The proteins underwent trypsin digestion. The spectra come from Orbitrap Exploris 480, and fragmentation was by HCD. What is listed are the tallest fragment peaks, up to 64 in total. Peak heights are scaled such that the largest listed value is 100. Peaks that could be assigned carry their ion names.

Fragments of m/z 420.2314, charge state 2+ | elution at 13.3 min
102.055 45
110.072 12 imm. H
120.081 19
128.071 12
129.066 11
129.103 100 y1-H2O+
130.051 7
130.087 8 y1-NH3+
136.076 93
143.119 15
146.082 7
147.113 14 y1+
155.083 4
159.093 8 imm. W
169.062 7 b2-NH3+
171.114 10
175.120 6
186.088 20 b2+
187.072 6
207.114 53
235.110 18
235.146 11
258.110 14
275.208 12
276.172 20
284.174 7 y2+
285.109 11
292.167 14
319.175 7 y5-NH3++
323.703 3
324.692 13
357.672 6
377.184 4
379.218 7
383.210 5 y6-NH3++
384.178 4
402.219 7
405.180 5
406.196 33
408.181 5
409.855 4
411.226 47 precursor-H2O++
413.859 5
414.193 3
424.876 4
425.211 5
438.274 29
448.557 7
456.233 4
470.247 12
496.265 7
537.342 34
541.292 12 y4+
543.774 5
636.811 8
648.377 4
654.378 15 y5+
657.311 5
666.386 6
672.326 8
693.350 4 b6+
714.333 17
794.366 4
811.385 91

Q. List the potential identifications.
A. GQIAWHK
Certainty: 98%
Probably mixed in: AYVAGEFKPGGGSHSGR/4 at m/z 419.96, with y1+ 175.120, b2+ 235.110, y4+ 456.233, y7+ 657.311, y8+ 714.333, y9+ 811.385